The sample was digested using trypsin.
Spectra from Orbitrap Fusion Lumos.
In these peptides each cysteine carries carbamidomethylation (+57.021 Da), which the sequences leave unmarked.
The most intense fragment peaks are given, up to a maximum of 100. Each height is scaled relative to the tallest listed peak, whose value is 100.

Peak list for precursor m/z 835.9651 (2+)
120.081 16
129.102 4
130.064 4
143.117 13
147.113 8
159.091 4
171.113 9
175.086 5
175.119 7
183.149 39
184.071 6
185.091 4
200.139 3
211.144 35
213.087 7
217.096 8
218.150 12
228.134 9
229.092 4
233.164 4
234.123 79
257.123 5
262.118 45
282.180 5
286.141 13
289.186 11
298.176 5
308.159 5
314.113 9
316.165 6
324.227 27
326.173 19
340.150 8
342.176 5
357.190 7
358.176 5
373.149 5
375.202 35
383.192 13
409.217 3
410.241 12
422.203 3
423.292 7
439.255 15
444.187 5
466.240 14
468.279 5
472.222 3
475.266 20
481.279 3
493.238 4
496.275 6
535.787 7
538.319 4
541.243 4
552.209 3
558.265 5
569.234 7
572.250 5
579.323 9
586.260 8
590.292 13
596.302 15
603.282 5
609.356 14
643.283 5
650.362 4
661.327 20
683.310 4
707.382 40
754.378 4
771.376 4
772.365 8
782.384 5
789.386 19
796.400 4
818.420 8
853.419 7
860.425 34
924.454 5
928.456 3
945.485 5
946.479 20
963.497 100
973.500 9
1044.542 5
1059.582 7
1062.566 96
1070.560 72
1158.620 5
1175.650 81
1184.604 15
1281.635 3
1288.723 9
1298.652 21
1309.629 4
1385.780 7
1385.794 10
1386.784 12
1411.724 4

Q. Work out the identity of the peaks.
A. 175.12 -> y1 +R, 409.22 -> y3 +SF, 466.24 -> y4 +G, 579.32 -> y5 +L, 650.36 -> y6 +A, 707.38 -> y7 +G, 963.50 -> y9 +QQ, 1062.57 -> y10 +V, 1175.65 -> y11 +L, 1288.72 -> y12 +I, 1385.79 -> y13 +P, 171.11 -> b2 +AV, 286.14 -> b3 +D, 383.19 -> b4 +P, 496.28 -> b5 +I, 609.36 -> b6 +L, 818.42 -> y8-NH3, 945.49 -> y9-H2O, 946.48 -> y9-NH3, 1158.62 -> y11-NH3, 143.12 -> a2, 468.28 -> a5, 257.12 -> internal-QGA, 324.23 -> internal-PIL, 326.17 -> internal-DPI, 423.29 -> internal-PILV, 439.26 -> internal-DPIL, 120.08 -> F immonium

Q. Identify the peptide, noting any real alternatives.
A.
- AVDPILVQQGALGSFR, high, 99%
Probable co-eluting peptide: NFINNPLAQADWAAK/2 at m/z 836.93, with 147.11 -> y1, 218.15 -> y2, 262.12 -> b2, 289.19 -> y3, 375.20 -> b3, 475.27 -> y4, 590.29 -> y5, 661.33 -> y6, 789.39 -> y7, 860.43 -> y8, 1070.56 -> y10, 1184.60 -> y11, 1298.65 -> y12, 1411.72 -> y13